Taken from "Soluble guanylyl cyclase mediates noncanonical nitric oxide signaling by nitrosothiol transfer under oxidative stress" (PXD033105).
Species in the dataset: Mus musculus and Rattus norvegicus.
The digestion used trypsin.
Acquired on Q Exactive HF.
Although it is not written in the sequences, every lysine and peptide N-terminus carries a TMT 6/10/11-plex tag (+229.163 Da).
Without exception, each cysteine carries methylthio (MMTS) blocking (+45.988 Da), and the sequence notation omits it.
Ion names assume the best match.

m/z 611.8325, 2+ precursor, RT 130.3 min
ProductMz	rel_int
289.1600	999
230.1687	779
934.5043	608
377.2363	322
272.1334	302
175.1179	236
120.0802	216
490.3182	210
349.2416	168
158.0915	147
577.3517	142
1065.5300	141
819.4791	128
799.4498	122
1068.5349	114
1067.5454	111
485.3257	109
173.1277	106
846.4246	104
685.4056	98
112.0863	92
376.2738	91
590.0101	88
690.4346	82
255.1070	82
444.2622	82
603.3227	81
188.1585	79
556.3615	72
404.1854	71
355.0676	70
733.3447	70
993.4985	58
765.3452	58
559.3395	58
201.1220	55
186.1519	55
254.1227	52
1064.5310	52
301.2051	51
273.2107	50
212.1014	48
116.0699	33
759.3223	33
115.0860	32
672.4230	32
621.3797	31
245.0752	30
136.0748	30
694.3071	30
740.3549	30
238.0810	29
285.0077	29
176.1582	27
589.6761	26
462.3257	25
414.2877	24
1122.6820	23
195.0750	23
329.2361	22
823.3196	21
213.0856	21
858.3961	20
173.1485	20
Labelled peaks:
y2 289.16
whole tag 230.17
b6 934.50
b1 377.24
y2-NH3 272.13
y1 175.12
immonium F 120.08
b2 490.32
a1 349.24
y1-NH3 158.09
b3 577.35
b5 819.48
int(IS-CO) 173.13
y7 846.42
immonium R-NH3 112.09
b4 690.43
parent-NH3++ 603.32
y3 404.19
y6 733.34
b3-H2O 559.34
int(IS) 201.12
b4-H2O 672.42
int(ED) 245.08
a2 462.33
Potential peptides: {"FISIEDNR": "confident, 99%"}
Mods: only the fixed ones | Elemental formula: C51[13C]4H88N13[15N]O17 | Bonds covered: 7 of 7 | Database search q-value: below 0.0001 | From protein: Mitochondrial tRNA-specific 2-thiouridylase 1 (Trmu, B1WC37) | Protein positions: 268-275 | Protein's organism: Rattus norvegicus | Measured neutral mass: 1221.650 Da | Residues whose order the peaks leave open: none